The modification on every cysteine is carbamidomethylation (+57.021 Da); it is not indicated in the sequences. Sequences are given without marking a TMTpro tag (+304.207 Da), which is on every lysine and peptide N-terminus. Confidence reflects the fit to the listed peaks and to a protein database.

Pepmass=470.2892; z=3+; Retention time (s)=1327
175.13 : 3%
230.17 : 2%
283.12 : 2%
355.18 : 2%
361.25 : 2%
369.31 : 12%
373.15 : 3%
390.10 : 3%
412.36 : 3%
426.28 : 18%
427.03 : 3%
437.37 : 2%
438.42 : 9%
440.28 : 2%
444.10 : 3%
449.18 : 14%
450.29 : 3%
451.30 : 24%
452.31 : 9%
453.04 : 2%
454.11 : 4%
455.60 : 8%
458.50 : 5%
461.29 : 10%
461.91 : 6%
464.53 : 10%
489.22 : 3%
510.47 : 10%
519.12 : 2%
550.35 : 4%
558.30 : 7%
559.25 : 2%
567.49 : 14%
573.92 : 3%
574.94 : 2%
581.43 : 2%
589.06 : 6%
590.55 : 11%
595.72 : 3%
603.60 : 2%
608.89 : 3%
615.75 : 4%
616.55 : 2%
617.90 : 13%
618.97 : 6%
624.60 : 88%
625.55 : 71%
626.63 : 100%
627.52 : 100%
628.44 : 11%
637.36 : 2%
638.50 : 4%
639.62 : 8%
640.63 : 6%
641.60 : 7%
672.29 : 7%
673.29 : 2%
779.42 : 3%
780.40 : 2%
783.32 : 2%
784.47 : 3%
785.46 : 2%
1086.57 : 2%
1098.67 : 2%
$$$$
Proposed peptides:
#1 KNPANTR (highly likely)
Chemical formula: C48[13C]14H107N15[15N]4O17
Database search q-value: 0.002
From protein: Solute carrier family 12 member 5 (Slc12a5, Q63633)
Location: 967-973
Neutral mass: 1407.846 Da
Residues the ladder does not order: none
Assignments:
| m/z | ion |
|---|---|
| 175.13 | y1 |
| 369.31 | b1^2 |
| 373.15 | y3-17 |
| 390.10 | y3 |
| 426.28 | b2^2 |
| 461.29 | y4 |
| 464.53 | parent-18^3 |
| 510.47 | b4^2 |
| 558.30 | y5 |
| 559.25 | y5 13C |
| 567.49 | b5^2 |
| 617.90 | b6^2 |
| 672.29 | y6 |
| 673.29 | y6 13C |

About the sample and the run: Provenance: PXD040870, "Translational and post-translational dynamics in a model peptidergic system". Taxonomy: Rattus norvegicus. Sample conditions: strain: Sprague Dawley; material: supraoptic nucleus (neuronal cell bodies); group: treatments mixed within TMT plex: control and 48 h water deprivation; fraction: 13. Digestion of the proteins employed trypsin. Spectra were recorded on Orbitrap Fusion Lumos using CID fragmentation. MS2 resolution: low (0.5 m/z tolerance).